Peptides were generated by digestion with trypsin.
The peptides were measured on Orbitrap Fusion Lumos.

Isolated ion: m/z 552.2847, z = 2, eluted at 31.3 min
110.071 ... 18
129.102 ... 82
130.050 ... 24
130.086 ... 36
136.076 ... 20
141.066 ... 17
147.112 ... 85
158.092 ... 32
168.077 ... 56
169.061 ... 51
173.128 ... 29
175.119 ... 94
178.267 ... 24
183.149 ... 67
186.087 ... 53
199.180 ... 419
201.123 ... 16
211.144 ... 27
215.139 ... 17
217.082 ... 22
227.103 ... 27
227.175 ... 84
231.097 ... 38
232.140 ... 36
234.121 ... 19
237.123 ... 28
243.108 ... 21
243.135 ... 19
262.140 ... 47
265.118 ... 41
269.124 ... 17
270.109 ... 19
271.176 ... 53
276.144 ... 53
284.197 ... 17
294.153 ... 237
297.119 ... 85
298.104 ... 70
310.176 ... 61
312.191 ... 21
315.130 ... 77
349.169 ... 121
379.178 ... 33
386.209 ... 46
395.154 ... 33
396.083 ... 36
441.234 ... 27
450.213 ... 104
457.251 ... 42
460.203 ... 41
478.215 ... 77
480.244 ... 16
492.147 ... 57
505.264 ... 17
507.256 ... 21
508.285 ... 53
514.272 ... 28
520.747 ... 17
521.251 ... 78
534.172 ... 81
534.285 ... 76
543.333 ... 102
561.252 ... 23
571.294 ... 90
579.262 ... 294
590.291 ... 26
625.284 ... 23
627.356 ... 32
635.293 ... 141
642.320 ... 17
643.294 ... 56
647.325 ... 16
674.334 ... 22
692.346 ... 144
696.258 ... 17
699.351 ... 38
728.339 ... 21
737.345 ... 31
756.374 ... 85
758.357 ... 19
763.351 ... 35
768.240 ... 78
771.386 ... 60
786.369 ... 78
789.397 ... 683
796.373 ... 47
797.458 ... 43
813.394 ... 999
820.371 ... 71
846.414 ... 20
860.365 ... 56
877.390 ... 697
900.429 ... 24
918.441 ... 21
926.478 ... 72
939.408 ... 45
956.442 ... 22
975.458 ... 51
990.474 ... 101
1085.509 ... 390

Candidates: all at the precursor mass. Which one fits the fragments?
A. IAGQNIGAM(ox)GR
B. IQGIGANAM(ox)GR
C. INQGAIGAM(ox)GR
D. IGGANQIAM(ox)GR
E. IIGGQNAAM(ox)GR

Answer: E

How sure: very strong, 99%
Annotated peaks:
ion	m/z
y1-NH3	158.092
y1	175.119
a2	199.180
b2	227.175
y2	232.140
int GGQ	243.108
b3	284.197
y3	379.178
y4	450.213
y5-CH4SO	457.251
y5	521.251
y6-CH4SO	571.294
y6	635.293
y7-CH4SO	699.351
y8-CH4SO	756.374
y7	763.351
y9-CH4SO	813.394
y8	820.371
y9-NH3	860.365
y9	877.390
y10-CH4SO	926.478
y10	990.474
Likely interfering peptide: QGEPLTESDK (2+, m/z 552.26): y1 147.112, b2 186.087, y2 262.140, b3 315.130, y3 349.169, y4 478.215, y5 579.262, y6 692.346, y7 789.397, y8 918.441, y9 975.458